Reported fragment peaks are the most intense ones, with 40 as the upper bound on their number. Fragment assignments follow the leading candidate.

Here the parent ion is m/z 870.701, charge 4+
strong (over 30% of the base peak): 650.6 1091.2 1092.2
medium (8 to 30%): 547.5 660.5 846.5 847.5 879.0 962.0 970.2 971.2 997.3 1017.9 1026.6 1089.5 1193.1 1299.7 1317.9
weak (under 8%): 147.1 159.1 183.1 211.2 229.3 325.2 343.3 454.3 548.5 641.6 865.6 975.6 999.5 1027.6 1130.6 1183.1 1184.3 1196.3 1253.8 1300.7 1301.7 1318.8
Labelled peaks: b19++ (1091.2), y11++ (650.6), b18++ (1026.6), b17++ (970.2), y9 (1089.5), y7 (846.5), b23+++ (879.0), y20++ (1193.1), y6 (660.5), y5 (547.5), y11 (1299.7), b9 (997.3), y7 isotope (847.5), b23++ (1317.9), Imm-W (159.1), y11 isotope (1300.7), b21++ (1196.3), y8 (975.6), b20-H2O++ (1130.6), y5 isotope (548.5), y1 (147.1)
What it could be:
1. NRQLEGISVVAQEFHETLEPLNEWLTAVEK | 0.90
Modified residues: none; Formula: C155H243N41O50; Calculated mass: 3478.7732 Da; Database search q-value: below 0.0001; Taxon: Mus musculus; Residues the ladder does not order: N1-V9, A11-T17, P20-L21, T26-E29

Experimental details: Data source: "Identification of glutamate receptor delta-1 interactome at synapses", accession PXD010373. The sample under study is from Mus musculus. Sample details: strain: Swiss; material: brain synaptic membrane fraction; time: postnatal day 15; extract: immunoprecipitation, on-bead tryptic digest. Enzymatic digestion was performed using trypsin. Instrument and fragmentation method: Orbitrap Fusion Lumos, HCD. Low-resolution MS/MS; allow 0.5 m/z on fragment masses.